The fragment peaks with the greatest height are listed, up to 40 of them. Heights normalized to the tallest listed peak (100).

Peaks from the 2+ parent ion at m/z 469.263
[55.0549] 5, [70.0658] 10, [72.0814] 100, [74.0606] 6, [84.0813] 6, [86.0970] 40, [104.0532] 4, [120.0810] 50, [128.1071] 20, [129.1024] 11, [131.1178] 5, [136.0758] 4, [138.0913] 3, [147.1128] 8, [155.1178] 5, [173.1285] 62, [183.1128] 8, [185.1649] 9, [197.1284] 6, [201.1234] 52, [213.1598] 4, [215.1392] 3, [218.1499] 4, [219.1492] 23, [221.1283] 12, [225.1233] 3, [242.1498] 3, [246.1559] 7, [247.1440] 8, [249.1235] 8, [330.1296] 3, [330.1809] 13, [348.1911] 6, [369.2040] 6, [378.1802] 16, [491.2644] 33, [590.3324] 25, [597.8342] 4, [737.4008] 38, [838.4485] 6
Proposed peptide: VTFVIC[Carbamidomethyl]AK - secure, 99%
Modifications: carbamidomethylation on C6; Chemical formula: C43H72N10O11S; Source protein: Argonaute (CNAG_04609, J9VW13); Position in protein: 767-774; Observed mass: 936.511 Da
Annotated peaks:
  72.0814 Imm-V
  173.1285 a2
  201.1234 b2
  120.0810 Imm-F
  86.0970 Imm-L/I
  737.4008 y6
  491.2644 y4
  590.3324 y5
  219.1492 internal FV-CO
  378.1802 y3
  330.1809 b3-H2O
  221.1283 internal TF-CO
  129.1024 y1-H2O
  185.1649 internal VI-CO
  247.1440 internal FV
  183.1128 b2-H2O
  249.1235 internal TF
  147.1128 y1
  838.4485 y7
  74.0606 Imm-T
  369.2040 y6++
  84.0813 Imm-K-NH3
  348.1911 b3
  218.1499 y2
  213.1598 internal VI

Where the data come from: Species of origin: Cryptococcus neoformans VNI. Conditions of this sample: strain: clinical isolate 2807 (VNI); material: cytoplasmic protein extract of yeast cells; medium: minimal medium. Proteins were subjected to digestion with trypsin. Instrument used: Q Exactive HF.